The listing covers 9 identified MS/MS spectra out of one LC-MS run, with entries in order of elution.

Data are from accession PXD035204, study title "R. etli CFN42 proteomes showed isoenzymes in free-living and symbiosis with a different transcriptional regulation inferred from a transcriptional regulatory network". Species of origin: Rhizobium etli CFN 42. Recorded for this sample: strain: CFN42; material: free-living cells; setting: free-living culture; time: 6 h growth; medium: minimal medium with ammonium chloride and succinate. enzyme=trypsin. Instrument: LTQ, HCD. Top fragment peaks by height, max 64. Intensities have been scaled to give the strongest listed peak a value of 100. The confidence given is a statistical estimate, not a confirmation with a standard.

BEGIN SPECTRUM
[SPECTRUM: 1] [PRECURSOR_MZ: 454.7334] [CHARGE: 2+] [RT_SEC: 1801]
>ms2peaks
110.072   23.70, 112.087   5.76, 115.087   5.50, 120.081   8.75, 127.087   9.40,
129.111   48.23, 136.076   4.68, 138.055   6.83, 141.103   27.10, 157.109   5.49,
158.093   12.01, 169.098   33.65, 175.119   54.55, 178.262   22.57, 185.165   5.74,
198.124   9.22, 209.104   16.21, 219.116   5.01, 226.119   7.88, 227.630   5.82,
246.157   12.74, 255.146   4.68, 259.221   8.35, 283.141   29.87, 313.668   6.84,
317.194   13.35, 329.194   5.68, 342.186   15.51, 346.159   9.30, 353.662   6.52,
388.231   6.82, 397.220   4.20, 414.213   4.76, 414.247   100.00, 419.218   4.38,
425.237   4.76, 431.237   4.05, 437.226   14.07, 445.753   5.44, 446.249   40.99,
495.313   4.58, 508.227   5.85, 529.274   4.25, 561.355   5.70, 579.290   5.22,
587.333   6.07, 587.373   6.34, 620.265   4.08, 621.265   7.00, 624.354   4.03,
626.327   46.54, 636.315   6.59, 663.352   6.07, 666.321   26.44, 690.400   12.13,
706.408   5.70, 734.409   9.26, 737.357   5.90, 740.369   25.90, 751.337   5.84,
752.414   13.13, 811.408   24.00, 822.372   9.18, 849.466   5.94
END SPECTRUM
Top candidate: PANPDPAAR
Conf.: confident
PTMs: none
Monoisotopic mass: 907.4512 Da
Bonds covered: 8 of 8
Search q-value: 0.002
Species: Rhizobium etli
Specificity: one end was not made by the enzyme
Matched peaks: 112.087 -> immonium R-NH3; 141.103 -> a2; 157.109 -> y1-H2O; 158.093 -> y1-NH3; 169.098 -> b2; 175.119 -> y1; 246.157 -> y2; 255.146 -> a3; 283.141 -> b3; 313.668 -> y6²⁺; 317.194 -> y3; 397.220 -> y4-NH3; 414.247 -> y4; 529.274 -> y5; 626.327 -> y6; 740.369 -> y7; 811.408 -> y8

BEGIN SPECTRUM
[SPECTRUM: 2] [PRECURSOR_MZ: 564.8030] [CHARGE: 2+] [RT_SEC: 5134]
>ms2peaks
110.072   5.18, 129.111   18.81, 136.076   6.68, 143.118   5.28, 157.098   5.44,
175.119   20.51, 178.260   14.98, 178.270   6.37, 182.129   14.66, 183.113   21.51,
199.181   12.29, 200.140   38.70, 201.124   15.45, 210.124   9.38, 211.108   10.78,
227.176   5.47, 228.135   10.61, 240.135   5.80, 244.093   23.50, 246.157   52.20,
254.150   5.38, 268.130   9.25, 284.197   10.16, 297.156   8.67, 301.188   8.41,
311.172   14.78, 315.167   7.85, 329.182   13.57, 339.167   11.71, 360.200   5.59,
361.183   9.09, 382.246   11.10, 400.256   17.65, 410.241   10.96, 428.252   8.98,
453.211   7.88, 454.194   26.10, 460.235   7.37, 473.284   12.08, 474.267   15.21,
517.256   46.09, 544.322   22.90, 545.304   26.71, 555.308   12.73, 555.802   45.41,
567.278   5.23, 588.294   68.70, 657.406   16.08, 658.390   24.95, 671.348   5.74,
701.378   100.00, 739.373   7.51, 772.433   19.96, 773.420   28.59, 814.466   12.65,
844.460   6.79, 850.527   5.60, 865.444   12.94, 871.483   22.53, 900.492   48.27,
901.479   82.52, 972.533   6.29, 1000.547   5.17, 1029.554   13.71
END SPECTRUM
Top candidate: QVGADLALN(deam)AR
Conf.: confident
PTMs: deamidation on N9
Monoisotopic mass: 1127.5935 Da
Bonds covered: 10 of 10
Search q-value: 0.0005
Species: Rhizobium etli
Matched peaks: 175.119 -> y1; 200.140 -> a2; 210.124 -> b2-H2O; 211.108 -> b2-NH3; 228.135 -> b2; 244.093 -> int(GAD); 246.157 -> y2; 268.130 -> b3-NH3; 339.167 -> b4-NH3; 361.183 -> y3; 453.211 -> b5-H2O; 454.194 -> b5-NH3; 474.267 -> y4; 545.304 -> y5; 555.802 -> prec-H2O²⁺; 567.278 -> b6-NH3; 658.390 -> y6; 773.420 -> y7; 844.460 -> y8; 865.444 -> b9-H2O; 901.479 -> y9; 1000.547 -> y10

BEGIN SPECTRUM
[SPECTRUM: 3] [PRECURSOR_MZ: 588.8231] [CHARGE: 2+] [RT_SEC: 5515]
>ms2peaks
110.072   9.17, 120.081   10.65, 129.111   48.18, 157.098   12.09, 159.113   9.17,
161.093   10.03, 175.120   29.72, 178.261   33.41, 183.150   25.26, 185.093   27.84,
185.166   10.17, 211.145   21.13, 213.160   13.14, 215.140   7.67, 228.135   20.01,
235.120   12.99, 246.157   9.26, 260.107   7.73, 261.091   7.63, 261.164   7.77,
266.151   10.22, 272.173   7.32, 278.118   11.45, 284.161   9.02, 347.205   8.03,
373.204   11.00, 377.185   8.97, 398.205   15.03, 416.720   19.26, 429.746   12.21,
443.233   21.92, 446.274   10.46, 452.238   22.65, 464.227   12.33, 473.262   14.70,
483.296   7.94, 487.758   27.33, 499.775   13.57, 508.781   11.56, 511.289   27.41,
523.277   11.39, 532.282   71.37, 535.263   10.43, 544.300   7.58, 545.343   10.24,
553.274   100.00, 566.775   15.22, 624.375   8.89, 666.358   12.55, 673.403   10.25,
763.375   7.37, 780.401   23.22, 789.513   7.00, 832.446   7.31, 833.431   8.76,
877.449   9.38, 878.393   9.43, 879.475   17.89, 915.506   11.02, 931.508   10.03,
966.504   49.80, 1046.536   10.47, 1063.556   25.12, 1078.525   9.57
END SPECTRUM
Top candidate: IPSVNIPHSAAA
Conf.: confident
PTMs: none
Monoisotopic mass: 1175.6299 Da
Bonds covered: 10 of 11
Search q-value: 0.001
Species: Rhizobium etli
Specificity: one end was not made by the enzyme
Matched peaks: 110.072 -> immonium H; 157.098 -> int(PS-CO); 161.093 -> y2; 183.150 -> a2; 185.093 -> int(PS); 211.145 -> b2; 228.135 -> int(NI); 235.120 -> int(PH); 266.151 -> int(PSV-H2O); 284.161 -> int(PSV); 398.205 -> int(PSVN); 429.746 -> b8²⁺; 464.227 -> int(PHSAA); 473.262 -> b9²⁺; 483.296 -> a5; 499.775 -> b10-H2O²⁺; 508.781 -> b10²⁺; 511.289 -> b5; 523.277 -> y11-H2O²⁺; 532.282 -> y11²⁺; 535.263 -> y6-H2O; 544.300 -> b11²⁺; 553.274 -> y6; 624.375 -> b6; 666.358 -> y7; 763.375 -> y8-NH3; 780.401 -> y8; 879.475 -> y9; 966.504 -> y10; 1046.536 -> y11-NH3; 1063.556 -> y11

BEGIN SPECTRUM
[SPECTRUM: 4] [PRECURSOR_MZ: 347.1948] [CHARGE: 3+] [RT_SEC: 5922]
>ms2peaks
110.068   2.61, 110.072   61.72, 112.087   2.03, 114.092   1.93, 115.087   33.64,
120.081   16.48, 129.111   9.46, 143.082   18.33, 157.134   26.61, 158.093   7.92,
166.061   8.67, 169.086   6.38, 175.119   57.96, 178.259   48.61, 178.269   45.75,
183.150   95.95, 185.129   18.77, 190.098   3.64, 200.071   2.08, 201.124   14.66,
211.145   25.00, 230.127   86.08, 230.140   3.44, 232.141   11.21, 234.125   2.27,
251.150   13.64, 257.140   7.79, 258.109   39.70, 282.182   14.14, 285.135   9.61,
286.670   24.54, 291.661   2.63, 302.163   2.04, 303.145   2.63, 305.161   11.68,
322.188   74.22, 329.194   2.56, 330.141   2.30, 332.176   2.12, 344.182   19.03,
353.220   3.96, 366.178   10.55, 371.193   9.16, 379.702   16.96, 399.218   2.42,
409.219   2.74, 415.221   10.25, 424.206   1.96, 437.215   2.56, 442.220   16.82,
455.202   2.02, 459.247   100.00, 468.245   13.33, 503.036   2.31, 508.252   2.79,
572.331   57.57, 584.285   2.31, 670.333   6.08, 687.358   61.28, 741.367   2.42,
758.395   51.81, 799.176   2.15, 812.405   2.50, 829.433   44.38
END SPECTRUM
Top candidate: PIAADIHFR
Conf.: confident
PTMs: none
Monoisotopic mass: 1038.5611 Da
Bonds covered: 7 of 8
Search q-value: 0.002
Species: Rhizobium etli
Specificity: one end was not made by the enzyme
Matched peaks: 110.072 -> immonium H; 112.087 -> immonium R-NH3; 115.087 -> int(AA-CO); 120.081 -> immonium F; 143.082 -> int(AA); 157.134 -> int(IA-CO); 158.093 -> y1-NH3; 175.119 -> y1; 183.150 -> a2; 185.129 -> int(IA); 211.145 -> b2; 230.127 -> y3²⁺; 251.150 -> int(IH); 257.140 -> int(HF-CO); 258.109 -> int(AAD); 282.182 -> b3; 285.135 -> int(HF); 286.670 -> y4²⁺; 305.161 -> y2-NH3; 322.188 -> y2; 344.182 -> y5²⁺; 353.220 -> b4; 366.178 -> int(DIH); 371.193 -> int(IAAD); 379.702 -> y6²⁺; 415.221 -> y7²⁺; 437.215 -> int(ADIH); 442.220 -> y3-NH3; 459.247 -> y3; 468.245 -> b5; 572.331 -> y4; 670.333 -> y5-NH3; 687.358 -> y5; 741.367 -> y6-NH3; 758.395 -> y6; 812.405 -> y7-NH3; 829.433 -> y7

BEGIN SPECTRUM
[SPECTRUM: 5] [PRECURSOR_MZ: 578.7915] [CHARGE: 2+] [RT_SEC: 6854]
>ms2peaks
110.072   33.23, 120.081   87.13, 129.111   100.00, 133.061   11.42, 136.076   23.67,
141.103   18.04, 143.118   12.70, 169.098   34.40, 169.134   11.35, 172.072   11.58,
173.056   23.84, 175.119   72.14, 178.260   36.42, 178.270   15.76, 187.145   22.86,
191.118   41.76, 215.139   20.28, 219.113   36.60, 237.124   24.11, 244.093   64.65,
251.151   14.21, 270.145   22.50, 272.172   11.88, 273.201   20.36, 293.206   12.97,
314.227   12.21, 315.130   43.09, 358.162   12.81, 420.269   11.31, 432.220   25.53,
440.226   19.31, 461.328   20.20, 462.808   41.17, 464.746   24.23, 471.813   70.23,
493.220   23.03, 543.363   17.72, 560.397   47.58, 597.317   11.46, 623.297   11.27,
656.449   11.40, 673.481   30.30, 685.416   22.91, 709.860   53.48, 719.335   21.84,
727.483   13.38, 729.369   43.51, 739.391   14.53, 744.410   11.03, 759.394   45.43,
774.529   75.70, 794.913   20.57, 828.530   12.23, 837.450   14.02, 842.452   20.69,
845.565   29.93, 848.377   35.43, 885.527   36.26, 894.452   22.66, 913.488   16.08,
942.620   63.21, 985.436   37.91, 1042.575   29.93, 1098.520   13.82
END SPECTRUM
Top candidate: DGAAIAFAHGLN
Conf.: confident
PTMs: none
Monoisotopic mass: 1155.5673 Da
Bonds covered: 6 of 11
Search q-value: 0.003
Species: Rhizobium etli
Specificity: one end was not made by the enzyme
Matched peaks: 110.072 -> immonium H; 120.081 -> immonium F; 133.061 -> y1; 173.056 -> b2; 244.093 -> b3; 315.130 -> b4; 440.226 -> y4; 729.369 -> y7; 842.452 -> y8; 913.488 -> y9

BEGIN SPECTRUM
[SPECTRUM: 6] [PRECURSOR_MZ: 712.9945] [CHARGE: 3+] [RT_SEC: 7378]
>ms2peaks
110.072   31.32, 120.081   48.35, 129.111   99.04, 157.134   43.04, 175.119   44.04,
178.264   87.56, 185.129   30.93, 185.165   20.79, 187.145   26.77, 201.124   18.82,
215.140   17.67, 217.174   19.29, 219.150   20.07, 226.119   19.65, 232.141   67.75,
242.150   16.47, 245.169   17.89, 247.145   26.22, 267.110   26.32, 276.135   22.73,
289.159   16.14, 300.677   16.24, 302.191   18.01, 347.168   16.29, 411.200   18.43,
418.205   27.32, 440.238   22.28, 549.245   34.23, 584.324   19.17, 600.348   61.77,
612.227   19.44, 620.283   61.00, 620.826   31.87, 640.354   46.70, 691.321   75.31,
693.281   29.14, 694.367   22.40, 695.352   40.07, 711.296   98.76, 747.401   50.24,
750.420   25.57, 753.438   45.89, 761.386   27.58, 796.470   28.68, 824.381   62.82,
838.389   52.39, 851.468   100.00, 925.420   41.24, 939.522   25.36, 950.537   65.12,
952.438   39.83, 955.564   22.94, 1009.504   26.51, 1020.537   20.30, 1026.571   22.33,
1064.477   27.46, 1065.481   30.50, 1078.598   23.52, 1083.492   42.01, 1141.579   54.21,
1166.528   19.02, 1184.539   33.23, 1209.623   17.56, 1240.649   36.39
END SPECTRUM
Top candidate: HEDETVLQTGTSFAAMADGR with an M+1 precursor
Conf.: confident
PTMs: none
Monoisotopic mass: 2134.9589 Da
Bonds covered: 15 of 19
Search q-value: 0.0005
Species: Rhizobium etli
Matched peaks: 110.072 -> immonium H; 120.081 -> immonium F; 175.119 -> y1; 232.141 -> y2; 267.110 -> b2; 347.168 -> y3; 418.205 -> y4; 549.245 -> y5; 612.227 -> b5; 620.283 -> y6; 691.321 -> y7; 693.281 -> b6-H2O; 711.296 -> b6; 824.381 -> b7; 838.389 -> y8; 925.420 -> y9; 952.438 -> b8; 1065.481 -> y11-H2O; 1083.492 -> y11; 1166.528 -> y12-H2O; 1184.539 -> y12

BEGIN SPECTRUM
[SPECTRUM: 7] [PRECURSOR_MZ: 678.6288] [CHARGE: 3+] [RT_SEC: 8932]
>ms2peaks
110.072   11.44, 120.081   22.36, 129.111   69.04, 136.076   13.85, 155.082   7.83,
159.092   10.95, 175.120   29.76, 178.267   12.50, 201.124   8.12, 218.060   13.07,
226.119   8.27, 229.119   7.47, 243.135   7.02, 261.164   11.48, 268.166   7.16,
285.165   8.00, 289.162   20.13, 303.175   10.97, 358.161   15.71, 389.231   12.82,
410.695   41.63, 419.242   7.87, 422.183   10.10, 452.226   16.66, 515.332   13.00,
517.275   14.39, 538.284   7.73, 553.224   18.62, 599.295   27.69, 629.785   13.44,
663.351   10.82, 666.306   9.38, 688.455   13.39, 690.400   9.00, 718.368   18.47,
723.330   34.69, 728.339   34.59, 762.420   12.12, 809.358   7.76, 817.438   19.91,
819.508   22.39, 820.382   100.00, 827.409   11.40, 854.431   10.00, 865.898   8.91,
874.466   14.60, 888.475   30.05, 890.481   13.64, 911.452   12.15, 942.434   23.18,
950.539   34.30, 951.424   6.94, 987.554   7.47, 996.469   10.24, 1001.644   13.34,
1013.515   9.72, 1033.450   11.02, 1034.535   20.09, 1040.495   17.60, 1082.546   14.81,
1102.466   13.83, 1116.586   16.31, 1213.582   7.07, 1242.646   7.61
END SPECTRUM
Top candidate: GC(cam)LSNVNWC(cam)DVEFYGGR with an M+1 precursor
Conf.: confident
PTMs: carbamidomethylation on C2 and carbamidomethylation on C9
Monoisotopic mass: 2031.8567 Da
Bonds covered: 9 of 16
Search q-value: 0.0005
Species: Rhizobium etli
Matched peaks: 120.081 -> immonium F; 136.076 -> immonium Y; 159.092 -> immonium W; 175.120 -> y1; 218.060 -> b2; 289.162 -> y3; 452.226 -> y4; 599.295 -> y5; 728.339 -> y6; 827.409 -> y7; 942.434 -> y8; 1102.466 -> y9

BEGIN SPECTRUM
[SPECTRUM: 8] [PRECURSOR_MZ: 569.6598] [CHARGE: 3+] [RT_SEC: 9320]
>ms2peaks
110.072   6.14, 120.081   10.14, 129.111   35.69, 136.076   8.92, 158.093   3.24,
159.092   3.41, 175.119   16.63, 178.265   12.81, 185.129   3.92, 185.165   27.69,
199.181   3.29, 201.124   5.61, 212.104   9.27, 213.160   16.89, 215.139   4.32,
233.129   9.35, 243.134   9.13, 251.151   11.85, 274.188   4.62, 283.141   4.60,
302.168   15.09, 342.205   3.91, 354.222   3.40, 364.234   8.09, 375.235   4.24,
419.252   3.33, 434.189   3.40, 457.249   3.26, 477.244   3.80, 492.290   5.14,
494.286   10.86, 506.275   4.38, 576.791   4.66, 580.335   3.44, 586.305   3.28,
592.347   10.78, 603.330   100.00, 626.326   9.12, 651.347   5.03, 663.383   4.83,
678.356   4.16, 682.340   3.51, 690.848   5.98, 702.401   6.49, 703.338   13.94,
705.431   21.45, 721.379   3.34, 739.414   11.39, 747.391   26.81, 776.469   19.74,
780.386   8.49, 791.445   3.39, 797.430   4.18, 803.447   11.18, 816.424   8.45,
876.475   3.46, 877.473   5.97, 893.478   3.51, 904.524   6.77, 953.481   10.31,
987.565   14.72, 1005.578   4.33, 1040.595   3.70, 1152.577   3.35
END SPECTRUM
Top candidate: IHIIDLAQTVPMLSR
Conf.: confident
PTMs: none
Monoisotopic mass: 1705.9549 Da
Bonds covered: 11 of 14
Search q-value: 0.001
Species: Rhizobium etli
Specificity: one end was not made by the enzyme
Matched peaks: 110.072 -> immonium H; 158.093 -> y1-NH3; 175.119 -> y1; 185.129 -> int(LA); 201.124 -> int(TV); 251.151 -> b2; 302.168 -> y5²⁺; 342.205 -> int(IID); 364.234 -> b3; 375.235 -> y3; 457.249 -> y8-H2O²⁺; 494.286 -> b9-H2O²⁺; 506.275 -> y4; 586.305 -> y5-NH3; 592.347 -> b5; 603.330 -> y5; 702.401 -> y6; 705.431 -> b6; 776.469 -> b7; 803.447 -> y7; 904.524 -> b8; 987.565 -> b9-H2O; 1005.578 -> b9

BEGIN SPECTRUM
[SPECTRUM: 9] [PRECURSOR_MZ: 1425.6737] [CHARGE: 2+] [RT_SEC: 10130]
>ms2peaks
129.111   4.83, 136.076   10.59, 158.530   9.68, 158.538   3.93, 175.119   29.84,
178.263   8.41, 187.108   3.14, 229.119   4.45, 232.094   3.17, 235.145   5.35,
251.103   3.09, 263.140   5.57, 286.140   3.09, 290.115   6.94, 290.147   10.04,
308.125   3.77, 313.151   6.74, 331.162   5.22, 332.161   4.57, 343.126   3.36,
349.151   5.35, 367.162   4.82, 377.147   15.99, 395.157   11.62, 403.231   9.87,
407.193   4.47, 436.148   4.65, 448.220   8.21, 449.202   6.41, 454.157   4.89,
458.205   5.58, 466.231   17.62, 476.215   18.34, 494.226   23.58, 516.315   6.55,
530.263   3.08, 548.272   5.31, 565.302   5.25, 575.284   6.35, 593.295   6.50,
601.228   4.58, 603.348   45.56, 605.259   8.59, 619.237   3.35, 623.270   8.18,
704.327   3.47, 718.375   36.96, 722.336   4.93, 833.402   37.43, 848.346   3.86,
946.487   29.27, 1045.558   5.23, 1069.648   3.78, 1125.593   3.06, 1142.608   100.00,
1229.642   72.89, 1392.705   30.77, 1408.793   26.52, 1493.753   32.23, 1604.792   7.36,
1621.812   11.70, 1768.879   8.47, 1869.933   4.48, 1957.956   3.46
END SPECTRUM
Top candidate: VSGSYVEN(deam)GSTFQTYSPVIDDSLLDR
Conf.: probable
PTMs: deamidation on N8
Monoisotopic mass: 2849.3243 Da
Bonds covered: 21 of 25
Species: Rhizobium etli
Matched peaks: 136.076 -> immonium Y; 175.119 -> y1; 187.108 -> b2; 229.119 -> int(VE); 232.094 -> int(SGS); 235.145 -> int(YV-CO); 251.103 -> int(SY); 263.140 -> int(YV); 290.115 -> int(GSY-H2O); 290.147 -> y2; 308.125 -> int(GSY); 313.151 -> b4-H2O; 331.162 -> b4; 395.157 -> int(SGSY); 403.231 -> y3; 407.193 -> int(GSYV); 449.202 -> int(TYSP); 466.231 -> a5; 476.215 -> b5-H2O; 494.226 -> b5; 516.315 -> y4; 565.302 -> a6; 575.284 -> b6-H2O; 593.295 -> b6; 603.348 -> y5; 704.327 -> b7-H2O; 718.375 -> y6; 722.336 -> b7; 833.402 -> y7; 946.487 -> y8; 1045.558 -> y9; 1142.608 -> y10; 1229.642 -> y11; 1392.705 -> y12; 1493.753 -> y13; 1604.792 -> y14-NH3; 1621.812 -> y14; 1768.879 -> y15; 1869.933 -> y16